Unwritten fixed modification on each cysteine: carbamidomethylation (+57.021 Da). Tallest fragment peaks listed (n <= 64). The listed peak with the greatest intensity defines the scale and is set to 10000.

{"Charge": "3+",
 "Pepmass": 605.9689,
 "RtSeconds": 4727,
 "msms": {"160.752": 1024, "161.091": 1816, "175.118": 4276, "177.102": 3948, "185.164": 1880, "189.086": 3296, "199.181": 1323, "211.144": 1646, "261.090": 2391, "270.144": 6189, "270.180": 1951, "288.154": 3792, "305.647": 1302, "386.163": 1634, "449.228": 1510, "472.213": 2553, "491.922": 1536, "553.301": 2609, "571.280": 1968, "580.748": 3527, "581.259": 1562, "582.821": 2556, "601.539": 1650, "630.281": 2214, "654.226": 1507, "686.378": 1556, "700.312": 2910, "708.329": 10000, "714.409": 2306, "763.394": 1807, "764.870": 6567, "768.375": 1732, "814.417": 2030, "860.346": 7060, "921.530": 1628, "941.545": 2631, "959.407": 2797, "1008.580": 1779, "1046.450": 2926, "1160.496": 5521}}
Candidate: TSVLGVVNSVCEVCHR (confidence 0.99)
Modifications: only the fixed ones; Monoisotopic mass: 1814.8767 Da; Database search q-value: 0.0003; Protein's organism: Arabidopsis thaliana; Measured neutral mass: 1814.885 Da; Order not shown by the fragments: T1-S2, G5-V6, C14-H15
Peaks accounted for: 161.091 a2 | 175.118 y1 | 189.086 b2 | 270.144 b3-H2O | 270.180 int(VLG) | 288.154 b3 | 472.213 y3 | 571.280 y4 | 580.748 y9++ | 630.281 y10++ | 700.312 y5 | 708.329 y12++ | 764.870 y13++ | 814.417 y14++ | 860.346 y6 | 959.407 y7 | 1046.450 y8 | 1160.496 y9

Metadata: Species: Arabidopsis thaliana. Protein cleavage by trypsin.